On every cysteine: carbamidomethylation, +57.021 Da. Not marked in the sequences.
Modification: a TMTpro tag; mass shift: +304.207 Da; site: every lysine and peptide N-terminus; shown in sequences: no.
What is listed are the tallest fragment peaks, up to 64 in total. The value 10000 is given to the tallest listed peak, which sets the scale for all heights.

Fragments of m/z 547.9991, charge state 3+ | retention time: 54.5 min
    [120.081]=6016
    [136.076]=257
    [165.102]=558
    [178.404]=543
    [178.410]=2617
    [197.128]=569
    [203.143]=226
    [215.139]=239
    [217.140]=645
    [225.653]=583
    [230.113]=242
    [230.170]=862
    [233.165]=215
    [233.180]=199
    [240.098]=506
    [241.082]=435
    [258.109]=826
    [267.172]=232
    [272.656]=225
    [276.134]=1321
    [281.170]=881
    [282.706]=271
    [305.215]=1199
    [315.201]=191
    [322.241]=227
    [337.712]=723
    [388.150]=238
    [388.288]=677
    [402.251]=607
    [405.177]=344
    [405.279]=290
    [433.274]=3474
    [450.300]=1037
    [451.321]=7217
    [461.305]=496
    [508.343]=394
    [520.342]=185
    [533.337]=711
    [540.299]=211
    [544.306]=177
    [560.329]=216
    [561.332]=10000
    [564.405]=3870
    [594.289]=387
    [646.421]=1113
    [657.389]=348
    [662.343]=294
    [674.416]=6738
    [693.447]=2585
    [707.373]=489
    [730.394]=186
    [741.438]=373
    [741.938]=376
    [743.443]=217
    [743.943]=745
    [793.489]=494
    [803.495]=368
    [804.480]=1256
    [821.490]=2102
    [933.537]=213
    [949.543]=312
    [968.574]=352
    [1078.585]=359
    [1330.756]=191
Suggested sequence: QQLFQELK
Match confidence: very high
Theoretical neutral mass: 1640.9747 Da
Precursor mass error: +0.5 ppm
Share of listed intensity explained: 75%
Cleavages seen: 7 of 7
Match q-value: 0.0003
Neutral mass: 1640.975 Da
Marked peaks:
451.321: y1+
564.405: y2+
282.706: y2++
693.447: y3+
968.574: y5+
433.274: b1+
561.332: b2+
674.416: b3+
821.490: b4+
949.543: b5+
1078.585: b6+
803.495: y4-H2O+
804.480: y4-NH3+
402.251: y4-H2O++
544.306: b2-NH3+
657.389: b3-NH3+
405.279: a1+
533.337: a2+
646.421: a3+
793.489: a4+
230.113: internal QE-CO
240.098: internal QE-H2O
258.109: internal QE
276.134: internal FQ
405.177: internal FQE
120.081: immonium F
305.215: intact tag

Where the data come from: In terms of species, the sample is from Homo sapiens. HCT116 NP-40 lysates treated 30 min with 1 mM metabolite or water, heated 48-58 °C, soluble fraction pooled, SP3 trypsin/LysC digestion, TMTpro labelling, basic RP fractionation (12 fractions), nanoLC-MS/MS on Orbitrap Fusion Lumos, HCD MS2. The sample: strain: HCT116; material: cell lysate; extract: soluble fraction after 48-58 °C heat gradient; multiplexed treatments: water control, O-acetyl-ADP-ribose, ADP-ribose, nicotinamide, NAD, AMP (1 mM each). Cleaved with trypsin. Fragment spectra were generated by HCD and measured on Orbitrap Fusion Lumos.